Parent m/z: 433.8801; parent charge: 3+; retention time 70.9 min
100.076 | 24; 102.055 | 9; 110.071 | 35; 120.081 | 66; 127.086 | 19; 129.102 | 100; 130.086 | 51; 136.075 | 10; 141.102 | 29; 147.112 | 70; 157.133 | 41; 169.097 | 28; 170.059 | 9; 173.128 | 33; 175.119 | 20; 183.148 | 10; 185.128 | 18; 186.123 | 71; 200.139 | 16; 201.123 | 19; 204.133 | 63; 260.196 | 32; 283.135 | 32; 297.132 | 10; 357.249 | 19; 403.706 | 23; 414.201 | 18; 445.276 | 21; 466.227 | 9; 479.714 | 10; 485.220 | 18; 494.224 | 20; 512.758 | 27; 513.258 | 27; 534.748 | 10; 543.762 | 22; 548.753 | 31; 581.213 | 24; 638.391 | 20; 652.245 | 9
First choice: NVVLEAAVFDGK with a calcium ion in place of two protons (+37.947 Da); the site is not settled (uncertain, 40%)
Neutral mass: 1298.618 Da
Explained peaks:
| m/z | ion |
|---|---|
| 120.081 | immonium F |
| 129.102 | y1-H2O |
| 130.086 | y1-NH3 |
| 147.112 | y1 |
| 186.123 | a2 |
| 204.133 | y2 |
| 466.227 | y4 |
| 485.220 | y9-H2O(2+) |
| 494.224 | y9(2+) |
| 534.748 | y10-H2O(2+) |
| 543.762 | y10(2+) |

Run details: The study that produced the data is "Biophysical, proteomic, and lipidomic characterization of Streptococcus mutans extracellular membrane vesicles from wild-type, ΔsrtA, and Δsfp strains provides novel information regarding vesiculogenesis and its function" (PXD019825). The sample is from Streptococcus mutans serotype C. Sample conditions: material: cytoplasmic membrane; medium: Terleckyj defined medium; genotype: srtA deletion. Proteolysis: trypsin. The instrument used was Q Exactive HF.